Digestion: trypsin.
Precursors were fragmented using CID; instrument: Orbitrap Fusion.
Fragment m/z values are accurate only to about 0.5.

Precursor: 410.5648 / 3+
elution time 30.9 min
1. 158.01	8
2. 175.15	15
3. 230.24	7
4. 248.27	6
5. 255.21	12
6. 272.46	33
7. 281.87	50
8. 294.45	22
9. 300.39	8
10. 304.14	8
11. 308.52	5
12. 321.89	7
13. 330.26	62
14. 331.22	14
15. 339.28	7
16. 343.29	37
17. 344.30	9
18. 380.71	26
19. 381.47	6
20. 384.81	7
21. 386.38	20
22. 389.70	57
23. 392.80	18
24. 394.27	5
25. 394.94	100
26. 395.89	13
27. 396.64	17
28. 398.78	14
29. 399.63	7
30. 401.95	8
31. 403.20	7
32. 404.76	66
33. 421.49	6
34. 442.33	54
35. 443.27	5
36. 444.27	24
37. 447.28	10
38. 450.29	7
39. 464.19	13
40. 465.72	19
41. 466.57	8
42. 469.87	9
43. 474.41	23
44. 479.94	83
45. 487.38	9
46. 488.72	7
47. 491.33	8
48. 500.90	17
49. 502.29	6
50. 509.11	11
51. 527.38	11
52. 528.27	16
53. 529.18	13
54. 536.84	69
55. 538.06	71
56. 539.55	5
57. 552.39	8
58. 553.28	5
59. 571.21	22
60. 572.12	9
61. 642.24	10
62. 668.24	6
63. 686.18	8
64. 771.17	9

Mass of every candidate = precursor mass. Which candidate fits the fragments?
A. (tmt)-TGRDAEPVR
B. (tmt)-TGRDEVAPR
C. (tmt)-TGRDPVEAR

B, which is (tmt)-TGRDEVAPR.

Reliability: very high, 99%
Ions assigned: 394.94 is b5^2+, 479.94 is b7^2+, 404.76 is prec-18^3+, 330.26 is b4^2+, 442.33 is y4, 281.87 is y7^3+, 343.29 is y3, 444.27 is b6^2+, 571.21 is y5, 528.27 is b8^2+, 175.15 is y1, 255.21 is y2-17, 527.38 is b3-17, 572.12 is y5 iso1, 450.29 is y8^2+, 443.27 is y4 iso1